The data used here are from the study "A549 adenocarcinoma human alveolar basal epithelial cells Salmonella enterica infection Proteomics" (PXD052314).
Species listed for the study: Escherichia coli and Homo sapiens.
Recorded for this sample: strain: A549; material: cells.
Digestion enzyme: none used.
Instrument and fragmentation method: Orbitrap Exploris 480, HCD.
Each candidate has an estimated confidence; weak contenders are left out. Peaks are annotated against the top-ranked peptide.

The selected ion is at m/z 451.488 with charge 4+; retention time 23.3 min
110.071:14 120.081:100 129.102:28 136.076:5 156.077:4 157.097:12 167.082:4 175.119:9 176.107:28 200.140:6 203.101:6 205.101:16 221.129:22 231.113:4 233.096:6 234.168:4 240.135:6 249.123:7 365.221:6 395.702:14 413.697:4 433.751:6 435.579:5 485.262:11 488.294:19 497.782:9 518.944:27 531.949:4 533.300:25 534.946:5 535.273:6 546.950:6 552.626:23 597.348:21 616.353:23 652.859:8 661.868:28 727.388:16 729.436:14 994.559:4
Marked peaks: 175.119 y1 | 488.294 y5 | 616.353 y6 | 729.436 y7 | 365.221 y7(2+) | 433.751 y8(2+) | 994.559 y10 | 497.782 y10(2+) | 533.300 y11(2+) | 597.348 y12(2+) | 661.868 y13(2+) | 727.388 y14(2+) | 485.262 y14(3+) | 518.944 y15(3+) | 552.626 y16(3+) | 249.123 b2 | 652.859 y13-18(2+) | 231.113 b2-18 | 221.129 a2 | 200.140 internal KA | 203.101 internal TT | 205.101 internal TM-28 | 233.096 internal TM | 110.071 immonium H | 120.081 immonium F
Sequence: FTTMEKAGAHLQGGAKR - secure
Mods: none
Elemental formula: C77H127N25O23S
Matched intensity: 76%
Bonds covered: 12 of 16
Order not shown by the fragments: G8-A9, G13-K16